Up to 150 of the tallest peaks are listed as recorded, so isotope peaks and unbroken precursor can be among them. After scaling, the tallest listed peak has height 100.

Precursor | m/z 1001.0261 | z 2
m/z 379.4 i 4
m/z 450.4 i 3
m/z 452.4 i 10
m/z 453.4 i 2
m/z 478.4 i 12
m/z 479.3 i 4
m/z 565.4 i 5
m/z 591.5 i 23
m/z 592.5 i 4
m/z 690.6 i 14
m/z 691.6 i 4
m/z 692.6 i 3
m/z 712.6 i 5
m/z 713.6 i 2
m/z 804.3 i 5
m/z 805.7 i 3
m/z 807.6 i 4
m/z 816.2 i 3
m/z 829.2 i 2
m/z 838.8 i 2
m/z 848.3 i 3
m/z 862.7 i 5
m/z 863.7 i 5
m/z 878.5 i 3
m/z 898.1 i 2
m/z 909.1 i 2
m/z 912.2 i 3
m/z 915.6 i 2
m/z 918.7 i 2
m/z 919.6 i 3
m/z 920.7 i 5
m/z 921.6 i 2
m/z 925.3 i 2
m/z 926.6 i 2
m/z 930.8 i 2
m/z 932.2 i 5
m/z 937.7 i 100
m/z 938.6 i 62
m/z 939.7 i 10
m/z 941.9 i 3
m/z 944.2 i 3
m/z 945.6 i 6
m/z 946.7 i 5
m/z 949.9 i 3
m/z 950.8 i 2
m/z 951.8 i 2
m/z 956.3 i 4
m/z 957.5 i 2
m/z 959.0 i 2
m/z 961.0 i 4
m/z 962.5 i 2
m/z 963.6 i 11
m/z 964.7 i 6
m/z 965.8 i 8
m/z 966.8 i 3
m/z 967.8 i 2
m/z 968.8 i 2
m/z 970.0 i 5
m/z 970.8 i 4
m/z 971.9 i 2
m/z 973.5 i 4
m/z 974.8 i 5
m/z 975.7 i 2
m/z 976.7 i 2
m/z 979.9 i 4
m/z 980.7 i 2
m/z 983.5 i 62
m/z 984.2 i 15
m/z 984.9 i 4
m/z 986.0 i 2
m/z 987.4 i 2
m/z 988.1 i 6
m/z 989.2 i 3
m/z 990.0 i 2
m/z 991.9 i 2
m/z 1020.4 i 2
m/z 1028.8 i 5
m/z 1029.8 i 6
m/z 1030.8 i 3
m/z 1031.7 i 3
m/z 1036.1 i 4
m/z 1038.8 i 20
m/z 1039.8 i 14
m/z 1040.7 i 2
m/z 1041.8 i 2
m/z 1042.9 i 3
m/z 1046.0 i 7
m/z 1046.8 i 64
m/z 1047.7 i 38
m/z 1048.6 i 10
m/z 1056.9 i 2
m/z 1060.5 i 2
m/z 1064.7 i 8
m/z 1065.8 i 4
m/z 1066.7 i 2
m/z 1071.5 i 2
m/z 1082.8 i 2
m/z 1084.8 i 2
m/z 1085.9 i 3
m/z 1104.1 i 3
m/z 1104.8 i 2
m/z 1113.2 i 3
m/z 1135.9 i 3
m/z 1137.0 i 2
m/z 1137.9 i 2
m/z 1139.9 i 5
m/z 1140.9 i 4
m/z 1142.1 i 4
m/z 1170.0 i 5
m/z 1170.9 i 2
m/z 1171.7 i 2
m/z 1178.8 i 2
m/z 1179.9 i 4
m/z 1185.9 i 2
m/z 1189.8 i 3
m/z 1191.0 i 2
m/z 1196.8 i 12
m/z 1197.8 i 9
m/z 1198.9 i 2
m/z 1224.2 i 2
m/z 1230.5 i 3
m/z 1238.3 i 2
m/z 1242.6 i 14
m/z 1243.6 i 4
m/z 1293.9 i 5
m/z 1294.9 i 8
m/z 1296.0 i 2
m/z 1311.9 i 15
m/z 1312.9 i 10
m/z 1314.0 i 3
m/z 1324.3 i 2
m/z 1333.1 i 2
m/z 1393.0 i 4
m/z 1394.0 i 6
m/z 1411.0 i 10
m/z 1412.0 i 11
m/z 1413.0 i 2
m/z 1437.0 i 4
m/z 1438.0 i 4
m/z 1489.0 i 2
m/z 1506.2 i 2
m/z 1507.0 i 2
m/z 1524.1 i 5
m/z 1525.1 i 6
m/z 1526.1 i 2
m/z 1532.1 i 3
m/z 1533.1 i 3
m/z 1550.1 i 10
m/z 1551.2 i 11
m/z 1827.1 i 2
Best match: (pyro)-QPVAVIVDGTTPQFINYR (confident)
Mods: cyclisation to pyroglutamate on the N-terminus | Formula: C92H141N23O27 | Precursor mass error: +0.5 ppm | Explained intensity: 56% | Neutral mass: 2000.038 Da
Matched peaks:
* 379.4 = b4
* 450.4 = a5
* 452.4 = y3
* 453.4 = y3 M+1
* 478.4 = b5
* 479.3 = b5 M+1
* 565.4 = y4
* 591.5 = b6
* 592.5 = b6 M+1
* 690.6 = b7
* 691.6 = b7 M+1
* 712.6 = y5
* 713.6 = y5 M+1
* 805.7 = b8
* 862.7 = b9
* 920.7 = y7-NH3
* 921.6 = y7-NH3 M+1
* 937.7 = y7
* 938.6 = y7 M+1
* 963.6 = b10
* 964.7 = b10 M+1
* 1038.8 = y8
* 1039.8 = y8 M+1
* 1046.8 = b11-H2O
* 1047.7 = b11-H2O M+1
* 1064.7 = b11
* 1065.8 = b11 M+1
* 1178.8 = y10-H2O
* 1196.8 = y10
* 1197.8 = y10 M+1
* 1293.9 = y11-H2O
* 1311.9 = y11
* 1312.9 = y11 M+1
* 1411.0 = y12
* 1412.0 = y12 M+1
* 1437.0 = b14
* 1438.0 = b14 M+1
* 1532.1 = b15-H2O
* 1533.1 = b15-NH3
* 1550.1 = b15
* 1551.2 = b15 M+1
* 1827.1 = b17

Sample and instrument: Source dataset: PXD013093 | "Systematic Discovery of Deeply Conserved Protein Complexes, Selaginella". Taxon: Selaginella moellendorffii. Recorded for this sample: run type: fraction series; material: green tissue; extract: native protein extract, size exclusion chromatography; fraction: SEC fraction 05. The digestion used trypsin. Instrument | Orbitrap Fusion Lumos. Fragment m/z values are accurate only to about 0.5.